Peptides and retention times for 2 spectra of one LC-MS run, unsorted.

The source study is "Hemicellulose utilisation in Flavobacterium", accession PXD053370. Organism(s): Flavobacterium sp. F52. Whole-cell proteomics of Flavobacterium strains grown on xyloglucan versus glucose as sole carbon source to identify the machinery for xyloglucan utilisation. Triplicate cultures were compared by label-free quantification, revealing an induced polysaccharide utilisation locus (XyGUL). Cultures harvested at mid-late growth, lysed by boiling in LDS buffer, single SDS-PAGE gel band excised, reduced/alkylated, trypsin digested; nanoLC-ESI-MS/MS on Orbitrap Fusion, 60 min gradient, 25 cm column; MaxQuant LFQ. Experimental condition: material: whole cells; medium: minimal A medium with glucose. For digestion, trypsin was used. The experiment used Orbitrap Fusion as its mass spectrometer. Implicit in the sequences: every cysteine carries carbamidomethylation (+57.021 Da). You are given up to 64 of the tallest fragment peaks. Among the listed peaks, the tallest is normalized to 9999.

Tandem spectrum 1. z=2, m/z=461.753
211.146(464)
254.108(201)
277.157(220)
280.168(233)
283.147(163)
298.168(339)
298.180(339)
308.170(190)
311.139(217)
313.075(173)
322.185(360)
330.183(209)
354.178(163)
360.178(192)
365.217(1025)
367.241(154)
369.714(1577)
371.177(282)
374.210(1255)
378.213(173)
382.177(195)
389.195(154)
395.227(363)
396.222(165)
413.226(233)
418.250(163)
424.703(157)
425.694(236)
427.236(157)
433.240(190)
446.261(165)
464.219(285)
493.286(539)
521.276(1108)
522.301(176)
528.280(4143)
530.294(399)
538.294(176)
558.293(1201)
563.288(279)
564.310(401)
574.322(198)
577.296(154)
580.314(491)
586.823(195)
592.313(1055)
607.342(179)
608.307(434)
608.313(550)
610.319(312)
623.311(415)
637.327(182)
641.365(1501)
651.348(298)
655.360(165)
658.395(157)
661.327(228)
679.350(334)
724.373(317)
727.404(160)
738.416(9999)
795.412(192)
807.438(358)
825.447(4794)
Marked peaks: 365.217 = y3 +FAK, 528.280 = y4 +Y, 641.365 = y5 +L, 738.416 = y6 +P, 369.714 = y6^2, 825.447 = y7 +S, 413.226 = y7^2, 395.227 = b4, 558.293 = b5 +Y, 807.438 = y7-H2O, 530.294 = a5, 311.139 = int YF, 382.177 = int YFA, 521.276 = int PLYF, 592.313 = int PLYFA
Peptide: PSPLYFAK
ID confidence: very strong
tR = 28.0 min

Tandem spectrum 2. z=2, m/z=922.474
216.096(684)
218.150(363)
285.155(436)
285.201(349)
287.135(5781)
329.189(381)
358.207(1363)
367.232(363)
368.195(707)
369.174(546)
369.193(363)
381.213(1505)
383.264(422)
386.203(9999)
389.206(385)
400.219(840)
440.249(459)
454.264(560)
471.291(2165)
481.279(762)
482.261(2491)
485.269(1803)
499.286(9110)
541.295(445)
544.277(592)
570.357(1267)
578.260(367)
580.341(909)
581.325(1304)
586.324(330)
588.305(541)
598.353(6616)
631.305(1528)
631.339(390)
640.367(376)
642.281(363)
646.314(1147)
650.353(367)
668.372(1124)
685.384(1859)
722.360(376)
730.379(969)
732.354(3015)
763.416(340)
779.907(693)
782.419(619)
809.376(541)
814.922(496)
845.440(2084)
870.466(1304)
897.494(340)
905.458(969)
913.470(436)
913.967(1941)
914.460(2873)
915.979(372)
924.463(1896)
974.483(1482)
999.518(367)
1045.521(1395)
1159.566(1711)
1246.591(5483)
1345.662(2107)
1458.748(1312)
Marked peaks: 218.150 = y2 +AK, 381.213 = y3 +Y, 544.277 = y4 +Y, 631.305 = y5 +S, 732.354 = y6 +T, 845.440 = y7 +I, 974.483 = y8 +E, 1045.521 = y9 +A, 1159.566 = y10 +N, 1246.591 = y11 +S, 1345.662 = y12 +V, 1458.748 = y13 +I, 814.922 = y15^2 +AV, 216.096 = b2 +TN, 287.135 = b3 +A, 386.203 = b4 +V, 499.286 = b5 +I, 598.353 = b6 +V, 685.384 = b7 +S, 870.466 = b9 +NA, 999.518 = b10 +E, 368.195 = b4-H2O, 369.174 = b4-NH3, 481.279 = b5-H2O, 482.261 = b5-NH3, 580.341 = b6-H2O, 581.325 = b6-NH3, 358.207 = a4, 471.291 = a5, 570.357 = a6, 913.470 = p-H2O^2, 913.967 = p-NH3^2, 285.155 = int NAV, 383.264 = int AVIV
Peptide: TNAVIVSNAEITSYYAK
ID confidence: very strong
tR = 33.8 min